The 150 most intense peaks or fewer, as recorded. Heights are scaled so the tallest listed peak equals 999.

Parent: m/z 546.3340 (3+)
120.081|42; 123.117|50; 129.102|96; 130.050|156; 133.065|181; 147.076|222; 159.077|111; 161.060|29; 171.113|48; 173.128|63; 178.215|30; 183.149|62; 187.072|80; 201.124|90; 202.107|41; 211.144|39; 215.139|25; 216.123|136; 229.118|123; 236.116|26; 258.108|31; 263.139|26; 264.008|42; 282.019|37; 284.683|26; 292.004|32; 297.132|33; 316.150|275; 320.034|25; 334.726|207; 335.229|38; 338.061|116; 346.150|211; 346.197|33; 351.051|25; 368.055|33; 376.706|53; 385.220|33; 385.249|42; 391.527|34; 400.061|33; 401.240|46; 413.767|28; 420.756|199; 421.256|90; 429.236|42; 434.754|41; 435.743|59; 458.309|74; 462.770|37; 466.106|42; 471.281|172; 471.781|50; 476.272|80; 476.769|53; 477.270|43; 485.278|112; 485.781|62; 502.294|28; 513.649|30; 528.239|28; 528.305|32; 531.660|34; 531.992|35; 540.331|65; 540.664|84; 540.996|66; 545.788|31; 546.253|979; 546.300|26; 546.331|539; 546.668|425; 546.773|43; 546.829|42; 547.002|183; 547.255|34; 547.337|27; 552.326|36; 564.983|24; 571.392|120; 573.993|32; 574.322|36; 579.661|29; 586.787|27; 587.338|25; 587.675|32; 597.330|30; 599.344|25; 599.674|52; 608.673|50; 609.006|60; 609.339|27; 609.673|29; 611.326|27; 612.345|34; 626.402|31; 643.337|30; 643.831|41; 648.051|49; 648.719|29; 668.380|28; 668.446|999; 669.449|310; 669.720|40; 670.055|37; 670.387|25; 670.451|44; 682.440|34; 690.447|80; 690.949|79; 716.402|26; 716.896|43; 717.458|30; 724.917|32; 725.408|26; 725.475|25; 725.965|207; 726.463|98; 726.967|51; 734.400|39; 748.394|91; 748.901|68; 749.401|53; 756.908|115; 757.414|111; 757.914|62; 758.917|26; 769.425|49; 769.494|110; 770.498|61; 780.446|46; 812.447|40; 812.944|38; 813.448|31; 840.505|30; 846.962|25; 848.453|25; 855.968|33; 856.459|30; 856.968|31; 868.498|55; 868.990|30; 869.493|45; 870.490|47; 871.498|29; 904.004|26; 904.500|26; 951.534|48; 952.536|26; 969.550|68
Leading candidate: DAAKRLNVTPLARIV (99%)
Formula: C72H129N23O20; Error: +1.1 ppm; Intensity explained: 44%; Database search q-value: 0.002; Observed mass: 1635.980 Da
Identified fragments:
y6	668.446
precursor^3	546.331
precursor^3 iso1	546.668
y6 iso1	669.449
y6^2	334.726
y13^2	725.965
precursor^3 iso2	547.002
y5	571.392
b9^2	485.278
a2	159.077
y7	769.494
y13^2 iso1	726.463
precursor-H2O^3 iso1	540.664
b9-H2O^2	476.272
y12^2	690.447
b2	187.072
y12^2 iso1	690.949
y4	458.309
b9	969.550
precursor-H2O^3 iso2	540.996
precursor-H2O^3	540.331
b9^2 iso1	485.781
y7 iso1	770.498
b8	868.498
b9-H2O^2 iso1	476.769
b7-NH3^2	376.706
y13^2 iso2	726.967
b7	769.425
b9-H2O	951.534
b8 iso2	870.490
b8 iso1	869.493
b9-H2O^2 iso2	477.270
y7^2	385.249
b8^2	434.754
y6^2 iso1	335.229
b7^2	385.220
b3	258.108
y11^2	626.402
y13-NH3^2	717.458
a8	840.505
b8 iso3	871.498
precursor^3 iso3	547.337
b9-H2O iso1	952.536
b5-NH3^2	263.139

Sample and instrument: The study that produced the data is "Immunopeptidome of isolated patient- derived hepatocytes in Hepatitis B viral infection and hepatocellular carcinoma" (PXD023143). The origin of the sample is Homo sapiens. Recorded for this sample: extract: HLA-I bound peptides (immunoprecipitation). Protease: none. These are HCD spectra acquired on Orbitrap Fusion Lumos.